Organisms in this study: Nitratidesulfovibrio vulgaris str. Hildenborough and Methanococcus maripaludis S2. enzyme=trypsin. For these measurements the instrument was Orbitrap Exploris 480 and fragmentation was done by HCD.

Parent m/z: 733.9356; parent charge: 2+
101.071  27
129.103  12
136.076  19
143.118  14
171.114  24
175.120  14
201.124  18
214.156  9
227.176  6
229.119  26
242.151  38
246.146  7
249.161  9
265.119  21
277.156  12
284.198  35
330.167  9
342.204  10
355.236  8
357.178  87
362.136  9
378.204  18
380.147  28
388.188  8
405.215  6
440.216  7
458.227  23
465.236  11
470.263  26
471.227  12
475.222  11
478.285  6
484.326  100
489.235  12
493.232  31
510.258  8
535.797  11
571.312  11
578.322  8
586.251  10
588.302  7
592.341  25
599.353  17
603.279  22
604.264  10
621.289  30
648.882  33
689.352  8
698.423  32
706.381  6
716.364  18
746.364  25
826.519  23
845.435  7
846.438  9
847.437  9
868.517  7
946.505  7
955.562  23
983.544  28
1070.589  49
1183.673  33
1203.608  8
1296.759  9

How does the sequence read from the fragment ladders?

The precursor at m/z 733.9356 with charge 2+ has a neutral mass of 1465.857 Da.

y series read C-terminus first; origin at water plus a proton (19.018):
y1 175.120: +156.102 = R
y? 484.326: +309.206 = an unassigned stretch
y? 599.353: +115.027 = D
y? 698.423: +99.070 = V
y? 826.519: +128.096 = K
y? 955.562: +129.043 = E
y? 1070.589: +115.027 = D
y? 1183.673: +113.084 = L/I
y? 1296.759: +113.086 = L/I
Intact peptide (MH+) less the final y ion: 170.10 = a gap that could be A + V, or G + L/I

b series | from N-terminus | start H+ (1.007):
b2 171.114: +170.107 = a gap that could be A + V, or G + L/I
b3 284.198: +113.084 = L/I
b? 868.517: +584.319 = an unassigned stretch
b? 983.544: +115.027 = D

So far the sequence reads (170.107 Da)LLDEKVD(309.206 Da)R, with masses in place of the unread parts. Any L could be I.

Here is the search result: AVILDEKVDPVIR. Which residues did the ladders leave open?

170.107 = AV (calculated 170.106)
309.206 = PVI (calculated 309.205)
Peptide mass: 1465.850 Da (calculated).

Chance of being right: 99%
Peak identities:
- 484.326: y4
- 1070.589: y9
- 284.198: b3
- 648.882: y11++
- 1183.673: y10
- 698.423: y6
- 983.544: b9
- 592.341: y10++
- 171.114: b2
- 955.562: y8
- 826.519: y7
- 599.353: y5
- 175.120: y1
- 143.118: a2
- 535.797: y9++
- 342.204: internal-ILD
- 1296.759: y11
- 868.517: b8
- 478.285: y8++